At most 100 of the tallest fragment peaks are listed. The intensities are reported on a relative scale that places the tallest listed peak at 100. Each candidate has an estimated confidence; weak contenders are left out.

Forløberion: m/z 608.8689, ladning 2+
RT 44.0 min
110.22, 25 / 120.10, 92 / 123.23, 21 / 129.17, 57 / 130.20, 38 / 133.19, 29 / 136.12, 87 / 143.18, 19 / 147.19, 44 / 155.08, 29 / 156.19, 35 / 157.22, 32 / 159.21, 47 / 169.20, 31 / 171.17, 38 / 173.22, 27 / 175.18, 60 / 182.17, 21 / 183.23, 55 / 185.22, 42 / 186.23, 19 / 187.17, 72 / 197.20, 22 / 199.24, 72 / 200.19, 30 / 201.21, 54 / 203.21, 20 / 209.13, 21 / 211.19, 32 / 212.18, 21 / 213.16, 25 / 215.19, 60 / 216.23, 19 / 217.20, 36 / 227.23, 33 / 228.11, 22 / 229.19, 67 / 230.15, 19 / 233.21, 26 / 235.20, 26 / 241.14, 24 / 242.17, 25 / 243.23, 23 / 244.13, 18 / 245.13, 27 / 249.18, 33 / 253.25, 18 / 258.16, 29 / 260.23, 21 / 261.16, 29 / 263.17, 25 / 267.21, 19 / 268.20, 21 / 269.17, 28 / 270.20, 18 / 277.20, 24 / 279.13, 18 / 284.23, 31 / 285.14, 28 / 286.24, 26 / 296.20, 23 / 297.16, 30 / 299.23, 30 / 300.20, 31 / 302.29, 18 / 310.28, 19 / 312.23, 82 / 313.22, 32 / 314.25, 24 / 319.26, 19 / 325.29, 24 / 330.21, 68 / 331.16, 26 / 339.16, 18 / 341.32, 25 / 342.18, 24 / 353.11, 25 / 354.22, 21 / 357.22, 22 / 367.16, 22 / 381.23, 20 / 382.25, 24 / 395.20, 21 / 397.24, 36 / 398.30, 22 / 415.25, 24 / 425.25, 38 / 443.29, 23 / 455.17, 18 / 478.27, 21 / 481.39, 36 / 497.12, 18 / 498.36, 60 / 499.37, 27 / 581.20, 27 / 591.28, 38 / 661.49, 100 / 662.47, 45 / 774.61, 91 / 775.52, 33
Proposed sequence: LDTLIYPIIR
Chance of being right: 0.99
Other contenders: none
Molecular formula: C58H97N13O15
Theoretical neutral mass: 1215.7227 Da
Precursor error: +0.4 ppm
Intensity explained: 27%
From protein: Sip1/TFIP11 interacting protein isoform X1 (408611, A0A7M7IG12)
Position in protein: 697-706
Species: Apis mellifera
Observed mass: 1215.723 Da
Order not fixed by the main ion series: L1-D2, P7-I9
Fragment annotation:
Y immonium 136.12
y1 175.18
a2 201.21
b2-H2O 211.19
b2 229.19
a3 302.29
b3-H2O 312.23
b3 330.21
b4-H2O 425.25
b4 443.29
y4 498.36
y4 isotope 499.37
y5 661.49
y5 isotope 662.47
y6 774.61
y6 isotope 775.52

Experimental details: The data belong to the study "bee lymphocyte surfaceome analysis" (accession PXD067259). Species: Apis mellifera. The sample: material: hemocytes; extract: cell-surface tryptic shaving peptides. Proteins were subjected to digestion with trypsin. Instrument: Orbitrap Exploris 240; fragmentation: HCD. Expect fragment mass errors of up to 0.5 m/z.